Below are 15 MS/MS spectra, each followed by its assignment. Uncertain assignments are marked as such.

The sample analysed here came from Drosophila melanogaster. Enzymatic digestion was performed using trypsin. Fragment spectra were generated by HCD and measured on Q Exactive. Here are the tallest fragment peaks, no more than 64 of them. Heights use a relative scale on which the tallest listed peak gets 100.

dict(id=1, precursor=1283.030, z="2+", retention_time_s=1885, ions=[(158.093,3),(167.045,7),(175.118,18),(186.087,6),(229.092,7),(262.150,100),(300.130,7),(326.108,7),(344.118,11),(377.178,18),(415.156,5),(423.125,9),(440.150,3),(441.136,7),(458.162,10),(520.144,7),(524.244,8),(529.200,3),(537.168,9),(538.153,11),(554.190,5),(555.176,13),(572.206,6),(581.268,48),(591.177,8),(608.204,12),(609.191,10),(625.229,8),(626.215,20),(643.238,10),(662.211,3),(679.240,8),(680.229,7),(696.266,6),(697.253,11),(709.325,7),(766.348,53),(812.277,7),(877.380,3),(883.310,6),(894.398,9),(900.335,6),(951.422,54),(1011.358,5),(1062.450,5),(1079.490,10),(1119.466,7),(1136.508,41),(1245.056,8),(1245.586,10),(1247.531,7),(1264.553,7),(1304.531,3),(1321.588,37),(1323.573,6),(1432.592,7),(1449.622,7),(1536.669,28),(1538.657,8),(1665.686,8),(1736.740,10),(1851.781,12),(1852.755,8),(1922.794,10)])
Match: GGGGN[Deamidated]NNAADAESQGQGQGQGQGFDSR (confidence 95%)
Residues whose order the peaks leave open: none
Assigned peaks: 158.093 y1-17; 175.118 y1; 186.087 internal-NA; 229.092 b4; 262.150 y2; 300.130 internal-NNA; 326.108 b5-18; 344.118 b5; 377.178 y3; 415.156 internal-N[Deamidated]NNA; 440.150 b6-18; 441.136 b6-17; 458.162 b6; 524.244 y4; 554.190 b7-18; 555.176 b7-17; 572.206 b7; 581.268 y5; 625.229 b8-18; 626.215 b8-17; 643.238 b8; 696.266 b9-18; 697.253 b9-17; 709.325 y6; 766.348 y7; 812.277 b10-17; 877.380 y8-17; 883.310 b11-17; 894.398 y8; 900.335 b11; 951.422 y9; 1011.358 b12-18; 1062.450 y10-17; 1079.490 y10; 1119.466 y11-17; 1136.508 y11; 1247.531 y12-17; 1264.553 y12; 1321.588 y13; 1432.592 y14-17; 1449.622 y14; 1536.669 y15; 1736.740 y17; 1851.781 y18; 1922.794 y19

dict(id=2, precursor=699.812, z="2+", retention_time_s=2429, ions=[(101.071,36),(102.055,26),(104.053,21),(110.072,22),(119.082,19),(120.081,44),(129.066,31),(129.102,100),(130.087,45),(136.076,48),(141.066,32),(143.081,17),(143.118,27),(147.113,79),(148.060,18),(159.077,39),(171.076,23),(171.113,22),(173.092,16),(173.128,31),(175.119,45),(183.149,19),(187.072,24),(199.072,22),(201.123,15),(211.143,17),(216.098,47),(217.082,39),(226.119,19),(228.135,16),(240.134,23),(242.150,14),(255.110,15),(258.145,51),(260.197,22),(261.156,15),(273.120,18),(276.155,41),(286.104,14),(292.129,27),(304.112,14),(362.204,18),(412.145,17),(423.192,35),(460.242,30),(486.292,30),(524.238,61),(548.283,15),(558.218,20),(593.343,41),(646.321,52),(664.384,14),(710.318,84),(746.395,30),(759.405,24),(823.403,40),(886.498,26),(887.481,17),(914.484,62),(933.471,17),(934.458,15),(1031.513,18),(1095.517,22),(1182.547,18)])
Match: TN[Deamidated]SGSQIWTM[Oxidation]EK (confidence 98%)
Residues whose order the peaks leave open: T1-N2, G4-Q6
Assigned peaks: 101.071 immonium Q; 102.055 immonium E; 104.053 immonium M; 129.102 y1-18; 130.087 y1-17; 147.113 y1; 199.072 b2-18; 217.082 b2; 255.110 internal-GSQ-18; 258.145 y2-18; 273.120 internal-GSQ; 276.155 y2; 286.104 b3-18; 304.112 b3; 423.192 y3; 460.242 y4-64; 524.238 y4; 558.218 b6-18; 646.321 y5-64; 710.318 y5; 759.405 y6-64; 823.403 y6; 1031.513 y9-64; 1095.517 y9; 1182.547 y10

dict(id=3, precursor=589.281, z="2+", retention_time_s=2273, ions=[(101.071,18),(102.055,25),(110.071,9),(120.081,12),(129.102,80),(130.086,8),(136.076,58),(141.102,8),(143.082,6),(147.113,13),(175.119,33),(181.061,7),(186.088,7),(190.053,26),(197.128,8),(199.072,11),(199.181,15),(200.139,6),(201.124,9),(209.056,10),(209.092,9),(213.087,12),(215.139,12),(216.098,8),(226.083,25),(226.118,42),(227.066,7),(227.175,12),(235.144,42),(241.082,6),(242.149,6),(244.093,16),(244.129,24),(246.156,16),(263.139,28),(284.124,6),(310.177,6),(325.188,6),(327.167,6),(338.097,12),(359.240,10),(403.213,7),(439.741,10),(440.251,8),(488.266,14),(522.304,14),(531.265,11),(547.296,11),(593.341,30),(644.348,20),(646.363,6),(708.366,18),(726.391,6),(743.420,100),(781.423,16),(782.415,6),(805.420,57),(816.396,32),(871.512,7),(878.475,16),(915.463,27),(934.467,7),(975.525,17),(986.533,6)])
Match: ENEPDAYLAR (confidence 99%)
Residues whose order the peaks leave open: E1-N2
Assigned peaks: 102.055 a1; 136.076 immonium Y; 175.119 y1; 216.098 a2; 226.083 b2-18; 227.066 b2-17; 244.093 b2; 246.156 y2; 284.124 internal-PDA; 359.240 y3; 403.213 y7(2+); 522.304 y4; 593.341 y5; 708.366 y6; 805.420 y7; 934.467 y8

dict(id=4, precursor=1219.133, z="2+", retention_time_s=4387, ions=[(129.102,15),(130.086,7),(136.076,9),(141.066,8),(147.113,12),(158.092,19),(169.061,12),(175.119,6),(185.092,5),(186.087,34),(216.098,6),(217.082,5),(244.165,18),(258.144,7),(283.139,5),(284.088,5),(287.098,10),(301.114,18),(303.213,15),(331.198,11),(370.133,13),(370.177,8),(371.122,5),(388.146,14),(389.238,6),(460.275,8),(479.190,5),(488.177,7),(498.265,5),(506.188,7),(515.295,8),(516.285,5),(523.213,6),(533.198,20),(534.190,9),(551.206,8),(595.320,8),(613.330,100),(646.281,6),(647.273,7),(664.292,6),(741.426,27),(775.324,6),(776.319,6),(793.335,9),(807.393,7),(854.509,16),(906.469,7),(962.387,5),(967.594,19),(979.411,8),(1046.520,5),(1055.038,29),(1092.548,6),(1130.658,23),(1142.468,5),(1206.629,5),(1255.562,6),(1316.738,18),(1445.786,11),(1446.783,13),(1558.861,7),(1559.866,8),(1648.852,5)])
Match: VGSTSENITQTILWVYEPDKR at M+1 (confidence 90%)
Residues whose order the peaks leave open: V1-T4, S5-I8, T9-L13, Y16-E17, P18-D19
Assigned peaks: 129.102 a2; 136.076 immonium Y; 158.092 y1-17; 175.119 y1; 303.213 y2; 498.265 y4-17; 515.295 y4; 807.393 y6; 906.469 y7; 1046.520 y17(2+); 1092.548 y8; 1648.852 y13

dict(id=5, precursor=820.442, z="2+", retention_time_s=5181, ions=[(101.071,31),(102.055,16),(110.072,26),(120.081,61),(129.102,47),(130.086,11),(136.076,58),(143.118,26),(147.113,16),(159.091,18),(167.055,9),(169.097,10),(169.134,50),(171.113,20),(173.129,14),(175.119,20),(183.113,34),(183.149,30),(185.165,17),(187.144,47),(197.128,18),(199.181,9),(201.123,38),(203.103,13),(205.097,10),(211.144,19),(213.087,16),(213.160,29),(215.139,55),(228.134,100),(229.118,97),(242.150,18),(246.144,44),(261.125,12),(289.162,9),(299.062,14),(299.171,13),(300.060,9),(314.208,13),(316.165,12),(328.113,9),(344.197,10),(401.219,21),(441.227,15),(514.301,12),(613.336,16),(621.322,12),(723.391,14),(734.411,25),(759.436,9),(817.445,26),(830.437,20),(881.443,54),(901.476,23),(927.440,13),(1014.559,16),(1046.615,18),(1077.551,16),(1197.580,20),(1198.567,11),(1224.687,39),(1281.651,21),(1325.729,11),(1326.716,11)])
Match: KYETVIM[Oxidation]PVFGIQV (confidence 90%)
Residues whose order the peaks leave open: K1-V5, P8-V9, F10-G11, Q13-V14
Assigned peaks: 101.071 immonium Q; 102.055 immonium E; 120.081 immonium F; 136.076 immonium Y; 228.134 y2-18; 229.118 y2-17; 246.144 y2; 299.171 internal-GIQ; 314.208 internal-TVI; 344.197 internal-PVF; 401.219 internal-PVFG; 441.227 b7(2+); 514.301 internal-PVFGI; 621.322 b5; 734.411 b6; 759.436 y7; 817.445 b7-64; 881.443 b7; 1077.551 b9; 1281.651 b11

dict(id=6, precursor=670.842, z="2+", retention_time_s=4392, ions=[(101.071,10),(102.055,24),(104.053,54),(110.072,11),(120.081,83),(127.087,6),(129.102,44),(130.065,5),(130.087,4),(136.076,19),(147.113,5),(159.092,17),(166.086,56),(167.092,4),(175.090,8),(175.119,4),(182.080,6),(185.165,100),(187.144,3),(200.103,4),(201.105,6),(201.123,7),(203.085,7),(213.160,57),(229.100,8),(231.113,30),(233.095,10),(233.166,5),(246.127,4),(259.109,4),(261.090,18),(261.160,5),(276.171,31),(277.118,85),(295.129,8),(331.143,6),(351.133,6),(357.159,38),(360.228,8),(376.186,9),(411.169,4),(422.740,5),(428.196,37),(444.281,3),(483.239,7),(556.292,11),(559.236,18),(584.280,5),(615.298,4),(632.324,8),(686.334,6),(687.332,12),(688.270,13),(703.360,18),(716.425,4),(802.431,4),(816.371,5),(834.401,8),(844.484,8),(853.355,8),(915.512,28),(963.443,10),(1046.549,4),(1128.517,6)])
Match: IVFKPMQAMEF (confidence 99%)
Residues whose order the peaks leave open: I1-V2, P5-M6
Assigned peaks: 101.071 immonium Q; 102.055 immonium E; 104.053 immonium M; 120.081 immonium F; 166.086 y1; 167.092 y1+i; 175.090 internal-AM-28; 185.165 a2; 200.103 internal-QA; 201.105 internal-PM-28; 203.085 internal-AM; 213.160 b2; 229.100 internal-PM; 233.095 internal-ME-28; 261.090 internal-ME; 276.171 internal-FK; 277.118 y2-18; 295.129 y2; 331.143 internal-MQA; 357.159 internal-PMQ; 360.228 b3; 422.740 b7(2+); 428.196 internal-PMQA; 559.236 internal-PMQAM; 716.425 b6; 844.484 b7; 853.355 y7; 915.512 b8; 963.443 y8-18; 1046.549 b9; 1128.517 y9

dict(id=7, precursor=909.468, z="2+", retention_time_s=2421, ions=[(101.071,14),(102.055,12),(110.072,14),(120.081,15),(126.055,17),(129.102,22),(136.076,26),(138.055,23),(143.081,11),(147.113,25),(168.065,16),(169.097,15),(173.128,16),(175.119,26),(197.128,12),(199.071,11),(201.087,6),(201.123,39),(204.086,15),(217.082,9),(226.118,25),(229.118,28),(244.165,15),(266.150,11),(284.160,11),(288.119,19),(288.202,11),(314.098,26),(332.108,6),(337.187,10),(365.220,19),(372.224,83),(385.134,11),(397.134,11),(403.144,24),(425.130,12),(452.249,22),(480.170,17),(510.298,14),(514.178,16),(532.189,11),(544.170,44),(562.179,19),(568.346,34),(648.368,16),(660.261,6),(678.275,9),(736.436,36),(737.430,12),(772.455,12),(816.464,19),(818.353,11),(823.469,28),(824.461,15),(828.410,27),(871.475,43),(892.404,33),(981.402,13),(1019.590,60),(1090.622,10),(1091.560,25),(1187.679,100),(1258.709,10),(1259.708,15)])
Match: VEN[Deamidated]SEAPAPVSPAPVPQK (confidence 95%)
Residues whose order the peaks leave open: V1-E2, N3-E5, P9-V10, P12-A13, P14-V15, P16-Q17
Assigned peaks: 101.071 immonium Q; 102.055 immonium E; 129.102 y1-18; 147.113 y1; 201.123 a2; 229.118 b2; 266.150 internal-PAP; 284.160 internal-PVS; 288.119 internal-SEA; 314.098 internal-EN[Deamidated]S-18; 332.108 internal-EN[Deamidated]S; 337.187 internal-APAP; 365.220 internal-PAPV; 372.224 y3; 403.144 internal-N[Deamidated]SEA; 452.249 internal-PAPVS; 510.298 y10(2+); 568.346 y5; 736.436 y7; 823.469 y8; 1019.590 y10; 1090.622 y11; 1187.679 y12; 1258.709 y13; 1259.708 y13+i

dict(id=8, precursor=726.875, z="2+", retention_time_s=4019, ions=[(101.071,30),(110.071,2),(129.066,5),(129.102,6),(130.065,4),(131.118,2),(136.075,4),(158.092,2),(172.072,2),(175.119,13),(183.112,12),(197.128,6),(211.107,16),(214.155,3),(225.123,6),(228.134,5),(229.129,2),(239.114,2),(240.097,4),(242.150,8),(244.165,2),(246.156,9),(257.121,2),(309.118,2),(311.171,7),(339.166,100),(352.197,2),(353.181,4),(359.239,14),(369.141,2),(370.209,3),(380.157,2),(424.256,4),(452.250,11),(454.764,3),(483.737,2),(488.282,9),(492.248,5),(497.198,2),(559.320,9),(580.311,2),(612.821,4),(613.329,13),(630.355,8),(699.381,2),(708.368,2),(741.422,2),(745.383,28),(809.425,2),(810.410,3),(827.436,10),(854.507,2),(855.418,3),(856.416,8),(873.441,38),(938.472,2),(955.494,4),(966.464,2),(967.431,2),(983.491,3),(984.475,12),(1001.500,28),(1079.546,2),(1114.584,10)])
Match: no confident match

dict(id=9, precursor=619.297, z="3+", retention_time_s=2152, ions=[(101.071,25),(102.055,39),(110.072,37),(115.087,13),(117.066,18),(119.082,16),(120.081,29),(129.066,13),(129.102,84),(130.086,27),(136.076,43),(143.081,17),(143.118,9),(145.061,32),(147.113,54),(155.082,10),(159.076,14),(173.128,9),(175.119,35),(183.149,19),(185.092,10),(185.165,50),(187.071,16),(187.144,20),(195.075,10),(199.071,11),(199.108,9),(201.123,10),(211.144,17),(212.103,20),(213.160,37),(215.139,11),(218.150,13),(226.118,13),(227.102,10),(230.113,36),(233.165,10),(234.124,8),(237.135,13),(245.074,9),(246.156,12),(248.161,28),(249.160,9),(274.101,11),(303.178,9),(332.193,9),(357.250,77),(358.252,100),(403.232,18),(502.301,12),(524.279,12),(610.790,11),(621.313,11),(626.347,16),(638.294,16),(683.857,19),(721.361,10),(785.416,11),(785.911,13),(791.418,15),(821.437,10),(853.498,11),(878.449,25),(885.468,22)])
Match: SGEDTN[Deamidated]GSLQNHIVANAK (confidence 95%)
Residues whose order the peaks leave open: S1-G2, D4-T5, G7-I13
Assigned peaks: 101.071 immonium Q; 102.055 immonium E; 110.072 immonium H; 117.066 a2; 129.102 y1-18; 130.086 y1-17; 145.061 b2; 147.113 y1; 201.123 y2-17; 218.150 y2; 274.101 b3; 332.193 y3; 403.232 y4; 502.301 y5; 626.347 y12(2+); 683.857 y13(2+)

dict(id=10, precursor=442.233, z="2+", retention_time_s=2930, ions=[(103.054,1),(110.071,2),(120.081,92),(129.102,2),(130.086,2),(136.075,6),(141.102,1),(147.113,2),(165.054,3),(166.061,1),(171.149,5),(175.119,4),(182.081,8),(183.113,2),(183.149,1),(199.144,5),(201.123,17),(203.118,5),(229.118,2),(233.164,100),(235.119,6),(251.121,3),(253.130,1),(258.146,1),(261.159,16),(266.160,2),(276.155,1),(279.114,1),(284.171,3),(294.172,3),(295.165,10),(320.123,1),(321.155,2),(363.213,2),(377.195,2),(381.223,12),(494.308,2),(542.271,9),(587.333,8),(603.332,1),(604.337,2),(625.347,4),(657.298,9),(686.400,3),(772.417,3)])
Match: no confident match

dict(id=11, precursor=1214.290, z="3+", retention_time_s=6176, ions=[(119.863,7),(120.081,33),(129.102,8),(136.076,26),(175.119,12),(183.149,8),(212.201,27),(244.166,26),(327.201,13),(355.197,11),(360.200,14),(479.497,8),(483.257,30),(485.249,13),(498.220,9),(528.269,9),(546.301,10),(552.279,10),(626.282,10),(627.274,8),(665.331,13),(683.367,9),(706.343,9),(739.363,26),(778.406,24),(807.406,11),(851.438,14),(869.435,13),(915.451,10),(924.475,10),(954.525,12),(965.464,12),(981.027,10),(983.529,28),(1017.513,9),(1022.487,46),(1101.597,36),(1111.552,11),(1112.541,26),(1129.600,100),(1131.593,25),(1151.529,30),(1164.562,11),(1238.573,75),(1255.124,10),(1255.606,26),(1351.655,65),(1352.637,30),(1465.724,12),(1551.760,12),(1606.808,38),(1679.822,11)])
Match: ALEDVHLKEEISELPSGLQSIISEGGTNFSVGQR at M+1 (confidence 90%)
Residues whose order the peaks leave open: A1-V5, K8-L14, P15-G17, S20-I21, G26-T27, N28-F29, S30-V31, G32-Q33
Assigned peaks: 120.081 immonium F; 175.119 y1; 355.197 internal-LPSG; 360.200 y3; 483.257 internal-PSGLQ; 528.269 b5; 546.301 y5; 665.331 b6; 778.406 b7; 807.406 y7; 915.451 b17-18(2+); 924.475 b17(2+); 965.464 y9; 981.027 b18(2+); 1017.513 y20(2+); 1022.487 y10; 1151.529 y11; 1238.573 y12; 1351.655 y13; 1465.724 b28-17(2+); 1551.760 y15; 1606.808 b14; 1679.822 y16

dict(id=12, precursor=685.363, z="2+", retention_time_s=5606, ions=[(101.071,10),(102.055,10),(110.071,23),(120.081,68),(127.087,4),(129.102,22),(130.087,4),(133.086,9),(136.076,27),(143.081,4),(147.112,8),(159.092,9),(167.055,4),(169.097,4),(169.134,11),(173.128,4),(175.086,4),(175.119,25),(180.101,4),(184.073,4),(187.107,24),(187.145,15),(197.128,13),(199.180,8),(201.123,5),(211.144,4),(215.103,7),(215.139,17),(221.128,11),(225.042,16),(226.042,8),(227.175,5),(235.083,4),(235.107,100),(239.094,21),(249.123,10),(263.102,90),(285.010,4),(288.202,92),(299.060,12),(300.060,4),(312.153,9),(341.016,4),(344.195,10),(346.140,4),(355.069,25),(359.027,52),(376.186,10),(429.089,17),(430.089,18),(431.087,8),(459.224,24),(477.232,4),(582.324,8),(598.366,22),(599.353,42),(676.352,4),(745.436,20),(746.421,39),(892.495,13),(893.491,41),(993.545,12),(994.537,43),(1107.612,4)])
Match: DFLTFFPVN[Deamidated]IR (confidence 98%)
Residues whose order the peaks leave open: D1-F2, P7-N9
Assigned peaks: 120.081 immonium F; 169.134 internal-PV-28; 175.119 y1; 187.107 internal-VN[Deamidated]-28; 187.145 internal-LT-28; 197.128 internal-PV; 215.103 internal-VN[Deamidated]; 215.139 internal-LT; 221.128 internal-TF-28; 235.107 a2; 249.123 internal-TF; 263.102 b2; 288.202 y2; 312.153 internal-PVN[Deamidated]; 344.195 internal-FPV; 376.186 b3; 459.224 b4-18; 477.232 b4; 582.324 y5-17; 599.353 y5; 676.352 precursor-18(2+); 746.421 y6; 893.491 y7; 994.537 y8; 1107.612 y9

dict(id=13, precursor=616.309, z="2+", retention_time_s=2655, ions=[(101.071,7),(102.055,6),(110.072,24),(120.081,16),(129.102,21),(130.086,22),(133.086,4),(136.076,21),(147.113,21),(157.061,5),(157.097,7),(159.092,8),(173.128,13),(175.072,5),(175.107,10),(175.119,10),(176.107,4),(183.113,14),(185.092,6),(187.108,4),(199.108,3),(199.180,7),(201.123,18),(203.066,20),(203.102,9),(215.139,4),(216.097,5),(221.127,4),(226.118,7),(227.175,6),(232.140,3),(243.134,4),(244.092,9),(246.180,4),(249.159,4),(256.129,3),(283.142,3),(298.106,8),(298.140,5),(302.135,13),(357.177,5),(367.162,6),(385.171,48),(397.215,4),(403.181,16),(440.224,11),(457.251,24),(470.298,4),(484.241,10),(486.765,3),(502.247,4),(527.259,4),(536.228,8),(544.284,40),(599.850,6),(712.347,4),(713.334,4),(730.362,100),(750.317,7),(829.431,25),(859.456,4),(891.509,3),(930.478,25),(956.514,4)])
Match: SDVTVWSPQGR (confidence 99%)
Residues whose order the peaks leave open: S1-D2, P8-Q9
Assigned peaks: 101.071 immonium Q; 157.097 internal-SP-28; 159.092 immonium W; 173.128 internal-VT-28; 175.072 a2; 175.119 y1; 183.113 internal-VT-18; 185.092 internal-SP; 201.123 internal-VT; 203.066 b2; 226.118 internal-PQ; 232.140 y2; 283.142 internal-PQG; 302.135 b3; 385.171 b4-18; 403.181 b4; 440.224 y4-17; 457.251 y4; 484.241 b5-18; 502.247 b5; 527.259 y5-17; 544.284 y5; 712.347 y6-18; 713.334 y6-17; 730.362 y6; 829.431 y7; 930.478 y8

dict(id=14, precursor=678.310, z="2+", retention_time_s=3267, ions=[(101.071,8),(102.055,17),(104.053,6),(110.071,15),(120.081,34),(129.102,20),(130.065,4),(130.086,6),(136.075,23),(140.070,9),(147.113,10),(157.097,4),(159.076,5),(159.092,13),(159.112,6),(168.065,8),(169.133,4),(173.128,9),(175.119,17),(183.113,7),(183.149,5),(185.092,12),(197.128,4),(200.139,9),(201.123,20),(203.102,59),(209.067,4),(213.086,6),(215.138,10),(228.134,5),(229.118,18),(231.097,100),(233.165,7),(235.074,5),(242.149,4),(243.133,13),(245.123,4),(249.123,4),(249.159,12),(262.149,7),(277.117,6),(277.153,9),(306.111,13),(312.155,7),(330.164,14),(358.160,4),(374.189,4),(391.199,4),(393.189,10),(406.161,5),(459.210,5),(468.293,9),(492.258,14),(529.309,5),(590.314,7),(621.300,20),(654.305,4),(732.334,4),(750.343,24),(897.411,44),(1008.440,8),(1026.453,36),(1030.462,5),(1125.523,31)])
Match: TEVEFEEVMSR (confidence 99%)
Residues whose order the peaks leave open: T1-E2
Assigned peaks: 102.055 immonium E; 104.053 immonium M; 120.081 immonium F; 175.119 y1; 201.123 internal-EV-28; 203.102 a2; 213.086 b2-18; 229.118 internal-EV; 231.097 b2; 245.123 y2-17; 249.123 internal-EF-28; 262.149 y2; 277.117 internal-EF; 312.155 b3-18; 330.164 b3; 358.160 internal-EVE; 393.189 y3; 406.161 internal-EFE; 459.210 b4; 492.258 y4; 621.300 y5; 732.334 y6-18; 750.343 y6; 897.411 y7; 1008.440 y8-18; 1026.453 y8; 1125.523 y9

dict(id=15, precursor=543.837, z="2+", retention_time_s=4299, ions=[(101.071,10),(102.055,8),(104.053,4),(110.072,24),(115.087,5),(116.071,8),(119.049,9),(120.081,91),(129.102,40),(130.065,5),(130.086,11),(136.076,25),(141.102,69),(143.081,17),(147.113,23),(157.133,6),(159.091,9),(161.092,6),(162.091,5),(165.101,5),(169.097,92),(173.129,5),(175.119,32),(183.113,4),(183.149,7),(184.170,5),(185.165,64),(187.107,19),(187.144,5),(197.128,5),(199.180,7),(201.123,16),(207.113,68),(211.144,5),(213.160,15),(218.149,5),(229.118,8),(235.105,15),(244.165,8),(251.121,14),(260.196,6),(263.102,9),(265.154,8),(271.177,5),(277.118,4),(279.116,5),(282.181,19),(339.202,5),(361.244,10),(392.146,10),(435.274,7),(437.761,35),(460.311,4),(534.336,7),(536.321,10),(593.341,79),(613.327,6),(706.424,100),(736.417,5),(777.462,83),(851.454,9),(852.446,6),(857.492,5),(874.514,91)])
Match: VLPALGTFLR (confidence 99%)
Residues whose order the peaks leave open: V1-L2, F8-L9
Assigned peaks: 120.081 immonium F; 141.102 internal-PA-28; 169.097 internal-PA; 175.119 y1; 183.149 internal-LP-28; 185.165 a2; 211.144 internal-LP; 213.160 b2; 271.177 y2-17; 282.181 internal-LPA; 339.202 internal-PALG; 435.274 y3; 437.761 y8(2+); 536.321 y4; 593.341 y5; 706.424 y6; 777.462 y7; 857.492 y8-17; 874.514 y8